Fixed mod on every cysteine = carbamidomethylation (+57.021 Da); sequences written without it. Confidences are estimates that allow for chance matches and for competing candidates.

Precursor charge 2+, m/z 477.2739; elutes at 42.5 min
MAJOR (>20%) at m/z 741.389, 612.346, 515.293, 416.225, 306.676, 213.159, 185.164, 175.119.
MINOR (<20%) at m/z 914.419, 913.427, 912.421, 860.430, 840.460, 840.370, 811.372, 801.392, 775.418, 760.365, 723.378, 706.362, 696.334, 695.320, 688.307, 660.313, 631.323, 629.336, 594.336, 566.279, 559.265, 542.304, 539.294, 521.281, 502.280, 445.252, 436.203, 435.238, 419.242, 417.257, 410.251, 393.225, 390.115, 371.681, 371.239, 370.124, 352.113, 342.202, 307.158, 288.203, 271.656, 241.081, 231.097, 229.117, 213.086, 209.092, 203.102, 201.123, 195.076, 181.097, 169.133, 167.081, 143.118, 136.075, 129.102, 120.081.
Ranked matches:
  LVEPVGRPS: 99%
Molecular formula: C42H72N12O13; Precursor error: -1.0 ppm; Bonds covered: 6 of 8; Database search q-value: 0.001; Measured neutral mass: 952.533 Da; Residues whose order the peaks leave open: G6-R7, P8-S9
Explained peaks: a2 at 185.164, int. VE-CO at 201.123, y2 at 203.102, b2 at 213.159, int. VE at 229.117, y6²⁺ at 306.676, b3 at 342.202, int. PVGR at 410.251, y4 at 416.225, y5 at 515.293, y6-H2O at 594.336, y6 at 612.346, y7-H2O at 723.378, y7 at 741.389, y8 at 840.460

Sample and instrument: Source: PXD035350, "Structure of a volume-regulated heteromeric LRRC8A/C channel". Organisms in this study: Homo sapiens and Mus musculus. Protein cleavage by trypsin. Instrument for these spectra: Orbitrap Exploris 480.